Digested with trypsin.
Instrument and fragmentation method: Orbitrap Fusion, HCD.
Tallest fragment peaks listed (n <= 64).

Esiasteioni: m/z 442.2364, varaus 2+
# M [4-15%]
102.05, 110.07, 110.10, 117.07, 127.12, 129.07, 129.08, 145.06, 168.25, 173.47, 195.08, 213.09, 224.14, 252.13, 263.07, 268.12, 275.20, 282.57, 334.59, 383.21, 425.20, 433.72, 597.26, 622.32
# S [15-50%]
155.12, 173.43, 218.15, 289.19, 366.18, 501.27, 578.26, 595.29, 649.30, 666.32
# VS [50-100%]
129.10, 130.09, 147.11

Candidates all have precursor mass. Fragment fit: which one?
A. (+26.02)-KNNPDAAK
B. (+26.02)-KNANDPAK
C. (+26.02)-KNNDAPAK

Option A, (+26.02)-KNNPDAAK. Series b and y, matched ions: 8 for A, 4 for B and 6 for C.

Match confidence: 90%
Annotated peaks: 127.12: a1 | 129.10: y1-H2O | 130.09: y1-NH3 | 147.11: y1 | 155.12: b1 | 213.09: PD internal | 218.15: y2 | 252.13: b2-NH3 | 289.19: y3 | 366.18: b3-NH3 | 383.21: b3 | 433.72: parent-NH3++ | 501.27: y5 | 578.26: b5-NH3 | 595.29: b5 | 649.30: b6-NH3 | 666.32: b6